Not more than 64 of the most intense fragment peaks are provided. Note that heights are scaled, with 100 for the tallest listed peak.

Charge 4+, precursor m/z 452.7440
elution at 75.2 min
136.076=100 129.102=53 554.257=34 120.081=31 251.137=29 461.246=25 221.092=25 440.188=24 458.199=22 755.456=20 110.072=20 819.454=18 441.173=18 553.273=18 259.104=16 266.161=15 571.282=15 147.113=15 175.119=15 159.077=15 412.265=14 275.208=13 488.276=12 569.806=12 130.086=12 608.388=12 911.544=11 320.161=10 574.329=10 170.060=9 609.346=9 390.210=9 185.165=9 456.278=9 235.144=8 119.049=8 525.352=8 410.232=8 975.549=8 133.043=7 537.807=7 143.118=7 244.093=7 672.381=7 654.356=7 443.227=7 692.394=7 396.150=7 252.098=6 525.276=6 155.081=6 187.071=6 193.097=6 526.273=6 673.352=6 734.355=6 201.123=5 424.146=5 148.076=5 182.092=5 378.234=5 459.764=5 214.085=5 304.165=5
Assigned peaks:
m/z 110.07: H immonium
m/z 120.08: F immonium
m/z 129.10: y1-H2O
m/z 130.09: y1-NH3
m/z 136.08: Y immonium
m/z 147.11: y1
m/z 159.08: int(AS)
m/z 182.09: b2-H2O
m/z 193.10: int(YG-CO)
m/z 221.09: int(YG)
m/z 259.10: int(SGN)
m/z 266.16: int(HK)
m/z 275.21: y2
m/z 304.17: int(GVF)
m/z 320.16: int(VYG)
m/z 378.23: y6-CH4SO^2+
m/z 410.23: y6^2+
m/z 412.27: y3
m/z 440.19: b5-H2O
m/z 441.17: b5-NH3
m/z 456.28: y8-CH4SO^2+
m/z 458.20: b5
m/z 459.76: y7^2+
m/z 488.28: y8^2+
m/z 525.35: y4
m/z 537.81: y9-CH4SO^2+
m/z 553.27: b6-H2O
m/z 554.26: b6-NH3
m/z 569.81: y9^2+
m/z 571.28: b6
m/z 608.39: y5-CH4SO
m/z 672.38: y5
m/z 755.46: y6-CH4SO
m/z 819.45: y6
m/z 911.54: y8-CH4SO
m/z 975.55: y8
Peptide matches:
#1 QASGNIVYGVFM(ox)LHKK (0.99)
Mods: oxidation on M12; Molecular formula: C82H130N22O22S; Calculated monoisotopic mass: 1806.9451 Da; Backbone bonds with an ion: 11 of 15; Source protein: Gamma-interferon-inducible protein 16 (IFI16, Q16666); Taxon: Homo sapiens; Observed mass: 1806.947 Da; Order taken from the database: Q1-N5
Apparently also in the isolation window: DAGIYTC(cam)IATNR, 3+, precursor 452.22. Ions: y1 175.12, b2 187.07, b3 244.09, y3 390.21, y4 461.25, y5 574.33

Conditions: This sample is of Homo sapiens origin. Sample details: material: primary fibroblasts; treatment: untreated control; extract: nuclear protein fraction; method: LC-MS/MS Q Exactive, data-dependent, label-free. Protein cleavage by trypsin. Fragmentation method: HCD.